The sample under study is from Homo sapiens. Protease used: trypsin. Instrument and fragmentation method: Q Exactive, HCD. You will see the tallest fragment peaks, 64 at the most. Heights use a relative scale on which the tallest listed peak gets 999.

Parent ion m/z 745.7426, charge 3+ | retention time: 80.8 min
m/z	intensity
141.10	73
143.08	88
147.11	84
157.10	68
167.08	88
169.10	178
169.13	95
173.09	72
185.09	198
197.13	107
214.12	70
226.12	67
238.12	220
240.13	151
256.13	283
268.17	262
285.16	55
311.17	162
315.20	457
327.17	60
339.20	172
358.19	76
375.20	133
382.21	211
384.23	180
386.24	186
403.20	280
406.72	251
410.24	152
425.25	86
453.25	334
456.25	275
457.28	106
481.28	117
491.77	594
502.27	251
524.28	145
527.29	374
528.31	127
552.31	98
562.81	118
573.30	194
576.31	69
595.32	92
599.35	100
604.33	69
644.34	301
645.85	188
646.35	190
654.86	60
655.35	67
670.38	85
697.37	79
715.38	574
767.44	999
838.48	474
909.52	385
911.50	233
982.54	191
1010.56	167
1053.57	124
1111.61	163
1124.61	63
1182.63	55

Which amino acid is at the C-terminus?
Lysine, i.e. K.

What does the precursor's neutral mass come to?
2234.206 Da, where the mass equals 3 times (m/z − 1.00728).

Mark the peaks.
- 141.10: AP-28 internal
- 143.08: AA internal
- 147.11: y1
- 157.10: a2
- 167.08: b2-18
- 169.10: AP internal
- 169.13: PV-28 internal
- 173.09: AT internal
- 185.09: b2
- 197.13: PV internal
- 214.12: AAA internal
- 238.12: b3-18
- 240.13: AAP internal
- 256.13: b3
- 268.17: APV internal
- 285.16: AAAA internal
- 311.17: AAAP internal
- 315.20: y3
- 339.20: AAPV internal
- 375.20: a4
- 382.21: PAAAA internal
- 384.23: y9^2
- 386.24: y4
- 403.20: b4
- 410.24: PVAAA internal
- 453.25: PAAAAA internal
- 457.28: y5
- 502.27: b5
- 573.30: b6
- 599.35: y7
- 644.34: b7
- 670.38: y8
- 697.37: b8-18
- 715.38: b8
- 767.44: y9
- 838.48: y10
- 909.52: y11
- 911.50: b10
- 982.54: b11
- 1010.56: y12
- 1053.57: b12
- 1111.61: y13
- 1124.61: b13

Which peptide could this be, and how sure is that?
PSAFVAAAPVAAATTAAPAAAAAPAK
ID confidence: firm, 99%

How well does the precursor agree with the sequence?
Theoretical m/z = 745.7426, thus error = 0.0 ppm.

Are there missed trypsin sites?
Count: 0.

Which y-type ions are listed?
y1, y3, y4, y5, y7, y8, y9, y10, y11, y12 and y13.

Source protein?
Large ribosomal subunit protein uL10 (RPLP0, P05388), residues 272 to 297.